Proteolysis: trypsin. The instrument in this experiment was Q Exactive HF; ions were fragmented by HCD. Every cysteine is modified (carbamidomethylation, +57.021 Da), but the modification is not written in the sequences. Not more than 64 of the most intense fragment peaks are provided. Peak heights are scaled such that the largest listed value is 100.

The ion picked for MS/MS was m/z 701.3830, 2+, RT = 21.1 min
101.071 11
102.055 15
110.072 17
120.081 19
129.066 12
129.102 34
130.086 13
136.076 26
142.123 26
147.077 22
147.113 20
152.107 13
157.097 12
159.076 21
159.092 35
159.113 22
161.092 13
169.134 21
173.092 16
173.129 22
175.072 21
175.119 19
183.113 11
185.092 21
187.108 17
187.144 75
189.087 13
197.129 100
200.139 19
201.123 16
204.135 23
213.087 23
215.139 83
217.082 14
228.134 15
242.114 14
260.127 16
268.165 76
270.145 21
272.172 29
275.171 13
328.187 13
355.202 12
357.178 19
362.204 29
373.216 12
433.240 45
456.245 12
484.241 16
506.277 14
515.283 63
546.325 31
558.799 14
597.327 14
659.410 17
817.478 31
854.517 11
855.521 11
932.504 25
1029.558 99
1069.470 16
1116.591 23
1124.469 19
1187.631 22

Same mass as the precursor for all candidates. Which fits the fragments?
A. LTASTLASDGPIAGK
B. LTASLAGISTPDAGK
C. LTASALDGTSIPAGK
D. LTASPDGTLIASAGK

D, which is LTASPDGTLIASAGK.

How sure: 0.99
Fragment assignments:
m/z 101.071: internal AG-28
m/z 129.066: internal AG
m/z 129.102: y1-18
m/z 130.086: y1-17
m/z 147.113: y1
m/z 157.097: internal SP-28
m/z 159.076: internal AS
m/z 173.092: internal TA
m/z 185.092: internal SP
m/z 187.108: y2-17
m/z 187.144: a2
m/z 197.129: b2-18
m/z 204.135: y2
m/z 213.087: internal PD
m/z 215.139: b2
m/z 268.165: b3-18
m/z 275.171: y3
m/z 357.178: internal TASP
m/z 362.204: y4
m/z 433.240: y5
m/z 484.241: internal PDGTL
m/z 506.277: y11-18^2
m/z 515.283: y11^2
m/z 546.325: y6
m/z 558.799: y12^2
m/z 597.327: internal PDGTLI
m/z 659.410: y7
m/z 817.478: y9
m/z 932.504: y10
m/z 1029.558: y11
m/z 1116.591: y12
m/z 1187.631: y13